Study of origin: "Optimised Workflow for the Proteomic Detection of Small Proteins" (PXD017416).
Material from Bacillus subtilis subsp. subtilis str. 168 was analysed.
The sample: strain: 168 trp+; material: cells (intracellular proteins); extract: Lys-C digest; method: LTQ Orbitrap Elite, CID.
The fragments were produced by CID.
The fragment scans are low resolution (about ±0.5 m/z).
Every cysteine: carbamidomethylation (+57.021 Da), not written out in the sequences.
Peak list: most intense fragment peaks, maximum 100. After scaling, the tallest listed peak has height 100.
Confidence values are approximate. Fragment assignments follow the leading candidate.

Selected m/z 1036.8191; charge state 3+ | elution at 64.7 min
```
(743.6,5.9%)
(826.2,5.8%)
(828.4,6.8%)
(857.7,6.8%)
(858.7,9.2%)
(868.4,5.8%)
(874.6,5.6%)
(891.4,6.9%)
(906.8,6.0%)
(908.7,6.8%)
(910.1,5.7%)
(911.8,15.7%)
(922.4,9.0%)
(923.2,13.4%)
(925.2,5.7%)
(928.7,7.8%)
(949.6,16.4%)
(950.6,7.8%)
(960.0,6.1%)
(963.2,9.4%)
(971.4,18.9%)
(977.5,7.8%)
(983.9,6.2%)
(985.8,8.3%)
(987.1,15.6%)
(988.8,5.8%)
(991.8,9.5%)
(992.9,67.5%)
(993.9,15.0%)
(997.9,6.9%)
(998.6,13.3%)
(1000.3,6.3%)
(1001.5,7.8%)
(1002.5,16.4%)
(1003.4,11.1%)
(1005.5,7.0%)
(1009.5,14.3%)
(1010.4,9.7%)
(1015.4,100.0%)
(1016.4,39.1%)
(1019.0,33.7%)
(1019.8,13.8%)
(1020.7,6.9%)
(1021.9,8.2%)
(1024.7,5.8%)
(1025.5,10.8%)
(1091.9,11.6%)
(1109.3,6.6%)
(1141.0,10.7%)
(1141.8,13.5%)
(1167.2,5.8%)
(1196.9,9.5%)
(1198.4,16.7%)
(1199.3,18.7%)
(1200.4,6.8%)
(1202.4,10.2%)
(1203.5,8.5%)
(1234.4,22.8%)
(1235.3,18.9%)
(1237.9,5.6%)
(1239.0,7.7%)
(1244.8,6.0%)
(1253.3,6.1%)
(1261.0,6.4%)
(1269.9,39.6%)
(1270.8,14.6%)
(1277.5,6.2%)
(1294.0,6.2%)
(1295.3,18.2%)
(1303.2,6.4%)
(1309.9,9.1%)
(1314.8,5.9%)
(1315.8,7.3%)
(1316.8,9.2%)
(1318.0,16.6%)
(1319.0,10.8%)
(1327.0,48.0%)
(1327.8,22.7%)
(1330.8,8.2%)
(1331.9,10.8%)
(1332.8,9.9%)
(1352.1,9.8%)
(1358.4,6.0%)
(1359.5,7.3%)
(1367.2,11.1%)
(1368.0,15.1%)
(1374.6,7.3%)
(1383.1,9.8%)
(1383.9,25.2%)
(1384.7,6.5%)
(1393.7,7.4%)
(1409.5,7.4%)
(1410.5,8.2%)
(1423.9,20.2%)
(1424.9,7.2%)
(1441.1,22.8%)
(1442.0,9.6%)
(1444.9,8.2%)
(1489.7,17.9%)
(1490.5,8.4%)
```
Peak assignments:
y18++ 991.8
y20++ +EA 1091.9
y21++ +V 1141.0
y23++ +AD 1234.4
y24++ +A 1269.9
y25++ +N 1327.0
y26++ +L 1383.1
b8+ 828.4
b22++ 1167.2
b26++ 1367.2
b27++ +I 1423.9
b28+++ +E 992.9
y9-NH3+ 1002.5
b12+ or y22++ 1198.4
y9-NH3+ isotope 1003.4
Assignment: MPDLNAADVEAAMRM(ox)VEGTARSMGIVIED (confidence 40%) / MPDLNAADVEAAM(ox)RMVEGTARSMGIVIED (confidence 30%) / MPDLNAADVEAAMRMVEGTARSM(ox)GIVIED (confidence 30%)
Source protein: Large ribosomal subunit protein uL11 (rplK, Q06796)
Protein positions: 113-141
Protein's organism: Bacillus subtilis